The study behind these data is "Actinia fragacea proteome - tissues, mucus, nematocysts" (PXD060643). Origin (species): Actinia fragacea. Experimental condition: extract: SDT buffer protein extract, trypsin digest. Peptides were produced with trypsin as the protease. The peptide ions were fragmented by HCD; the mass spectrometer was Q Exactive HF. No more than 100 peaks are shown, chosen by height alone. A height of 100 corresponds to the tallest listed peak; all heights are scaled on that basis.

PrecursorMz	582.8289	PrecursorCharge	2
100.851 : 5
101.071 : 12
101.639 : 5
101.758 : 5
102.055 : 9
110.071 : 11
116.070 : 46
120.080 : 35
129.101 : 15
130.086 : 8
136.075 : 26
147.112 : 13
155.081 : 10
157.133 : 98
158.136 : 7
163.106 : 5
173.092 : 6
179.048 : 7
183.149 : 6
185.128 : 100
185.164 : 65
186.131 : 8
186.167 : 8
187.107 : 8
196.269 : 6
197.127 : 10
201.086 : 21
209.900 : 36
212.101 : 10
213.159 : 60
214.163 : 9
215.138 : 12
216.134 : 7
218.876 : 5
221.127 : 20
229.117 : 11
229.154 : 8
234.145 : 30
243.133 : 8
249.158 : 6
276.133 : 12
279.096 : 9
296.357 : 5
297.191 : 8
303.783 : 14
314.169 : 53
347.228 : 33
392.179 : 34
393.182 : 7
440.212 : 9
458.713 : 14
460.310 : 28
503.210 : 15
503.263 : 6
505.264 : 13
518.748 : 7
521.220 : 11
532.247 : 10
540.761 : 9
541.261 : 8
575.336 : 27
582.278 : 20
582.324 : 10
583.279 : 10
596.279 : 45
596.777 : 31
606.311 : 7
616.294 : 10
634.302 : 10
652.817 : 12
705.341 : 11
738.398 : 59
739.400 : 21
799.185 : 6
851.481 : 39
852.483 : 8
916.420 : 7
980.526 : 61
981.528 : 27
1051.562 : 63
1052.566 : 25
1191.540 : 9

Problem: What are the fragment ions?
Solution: b(2) 185.128, a(2) 157.133, y(9) 1051.562, y(8) 980.526, y(6) 738.398, b(3) 314.169, y(7) 851.481, int(LYD) 392.179, y(3) 347.228, y(2) 234.145, y(4) 460.310, y(5) 575.336, y(8) isotope 981.528, Y immonium 136.075, y(9) isotope 1052.566, int(AE) 201.086, y(6) isotope 739.400, y(1)-H2O 129.101, int(LYDL) 505.264, y(1) 147.112, int(EL-CO) 215.138, int(ELYD) 521.220, int(DL) 229.117, b(6) 705.341, E immonium 102.055, int(YD) 279.096, b(2) isotope 186.131, y(7) isotope 852.483, int(EL) 243.133, y(1)-NH3 130.086, a(2) isotope 158.136, y(2)-H2O 216.134, int(LYD) isotope 393.182, int(AE-CO) 173.092

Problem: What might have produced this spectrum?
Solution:
1) IAELYDLLSK - 99%

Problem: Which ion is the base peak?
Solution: m/z 185.128 is labelled b(2), which refers to the first 2 residues (IA), charge 1+.

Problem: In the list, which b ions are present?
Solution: b2, b3 and b6.

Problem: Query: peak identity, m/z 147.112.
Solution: The annotation at m/z 147.112 is y(1), which stands for the last residue (K), charge 1+.

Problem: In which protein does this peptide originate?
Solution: Dynactin subunit 2-B-like (LOC116301145, A0A6P8IH23, Actinia tenebrosa), residues 308 to 317.